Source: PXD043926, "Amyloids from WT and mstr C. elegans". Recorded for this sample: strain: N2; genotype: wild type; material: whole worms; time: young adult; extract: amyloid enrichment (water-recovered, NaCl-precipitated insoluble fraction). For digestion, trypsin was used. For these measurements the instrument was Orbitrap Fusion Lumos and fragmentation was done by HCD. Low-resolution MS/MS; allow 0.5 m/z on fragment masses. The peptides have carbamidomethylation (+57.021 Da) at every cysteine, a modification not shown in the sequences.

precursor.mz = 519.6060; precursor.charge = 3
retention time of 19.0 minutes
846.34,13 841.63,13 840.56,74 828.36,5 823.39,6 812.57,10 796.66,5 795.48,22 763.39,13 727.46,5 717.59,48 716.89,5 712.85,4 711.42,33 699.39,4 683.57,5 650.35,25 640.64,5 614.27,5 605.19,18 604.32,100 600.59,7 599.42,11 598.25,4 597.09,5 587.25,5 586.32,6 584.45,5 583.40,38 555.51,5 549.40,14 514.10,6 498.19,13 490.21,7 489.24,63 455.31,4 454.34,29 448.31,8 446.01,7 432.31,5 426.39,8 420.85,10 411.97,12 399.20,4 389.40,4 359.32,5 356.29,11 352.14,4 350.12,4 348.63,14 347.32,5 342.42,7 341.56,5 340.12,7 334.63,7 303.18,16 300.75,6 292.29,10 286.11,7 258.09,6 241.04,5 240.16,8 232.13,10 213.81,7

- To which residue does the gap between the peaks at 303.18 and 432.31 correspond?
  That is a gap of 129.13, so it matches glutamate (E) (residue mass 129.04).

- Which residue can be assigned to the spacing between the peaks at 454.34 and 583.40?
  Gap of 129.06 observed, consistent with residue mass 129.04 for glutamate (E).

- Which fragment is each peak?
  604.32	y5
840.56	b7
489.24	y4
583.40	b5
711.42	b6
454.34	b4
605.19	y5 isotope
303.18	y2
846.34	y7
841.63	b7 isotope
411.97	b7-H2O++
356.29	b6++
292.29	b5++
420.85	b7++
490.21	y4 isotope
586.32	y5-H2O
432.31	y3
359.32	y6++
584.45	b5 isotope
699.39	y6-H2O
455.31	b4 isotope

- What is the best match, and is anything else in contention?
  IRAIEQELDGEQR (secure)

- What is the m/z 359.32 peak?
  m/z 359.32 corresponds to y6++, i.e. the last 6 residues (LDGEQR), charge 2+.

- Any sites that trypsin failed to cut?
  No cut occurred after R2, so the count is 1.

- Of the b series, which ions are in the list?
  b4, b5, b6 and b7.